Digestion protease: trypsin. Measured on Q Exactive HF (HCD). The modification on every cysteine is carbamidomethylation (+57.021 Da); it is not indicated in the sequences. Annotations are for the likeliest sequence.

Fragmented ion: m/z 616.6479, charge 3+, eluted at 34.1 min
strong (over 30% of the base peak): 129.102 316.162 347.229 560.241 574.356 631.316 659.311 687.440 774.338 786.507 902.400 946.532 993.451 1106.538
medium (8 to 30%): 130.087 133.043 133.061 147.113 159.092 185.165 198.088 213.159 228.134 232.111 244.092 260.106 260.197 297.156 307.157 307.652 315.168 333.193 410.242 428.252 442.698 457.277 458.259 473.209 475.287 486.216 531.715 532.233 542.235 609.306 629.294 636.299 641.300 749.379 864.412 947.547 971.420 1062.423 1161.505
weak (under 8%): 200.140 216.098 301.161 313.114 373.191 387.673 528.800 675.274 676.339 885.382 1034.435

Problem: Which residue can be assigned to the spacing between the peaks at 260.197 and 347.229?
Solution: Between the peaks lies a gap of 87.032, matching serine (S), for which the residue mass is 87.032.

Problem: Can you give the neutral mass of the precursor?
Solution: Neutral mass: 1846.922 Da; formula: (m/z − 1.00728) × 3.

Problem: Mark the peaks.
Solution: y1 +K = 147.113; y2 +I = 260.197; y3 +S = 347.229; y4 +Q = 475.287; y5 +V = 574.356; y6 +L = 687.440; y7 +V = 786.507; y8 +C = 946.532; b3 +GSR = 301.161; b5 +GD = 473.209; b6 +S = 560.241; b7 +V = 659.311; b8 +D = 774.338; b8²⁺ = 387.673; b9 +Q = 902.400; b10 +C = 1062.423; b10²⁺ = 531.715; b11 +V = 1161.505; y1-H2O = 129.102; y1-NH3 = 130.087; y4-H2O = 457.277; y4-NH3 = 458.259; y9-H2O²⁺ = 528.800; b6-H2O = 542.235; b7-H2O = 641.300; b9-NH3 = 885.382; b9-H2O²⁺ = 442.698; a7 = 631.316; a10 = 1034.435; internal VL-CO = 185.165; internal QS-H2O = 198.088; internal VQ-CO = 200.140; internal VL = 213.159; internal QS = 216.098; internal VQ = 228.134; internal CV-CO = 232.111; internal DQ = 244.092; internal CV = 260.106; internal VQS-H2O = 297.156; internal VQS = 315.168; internal CVL = 373.191; internal LVQS = 428.252; Imm-C(cam) = 133.043

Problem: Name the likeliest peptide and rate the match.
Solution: GSRGDSVDQCVLVQSIK, probability 99%

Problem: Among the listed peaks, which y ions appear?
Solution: y1, y2, y3, y4, y5, y6, y7 and y8.

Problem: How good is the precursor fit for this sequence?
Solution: Calc. m/z 616.6475, error +0.6 ppm.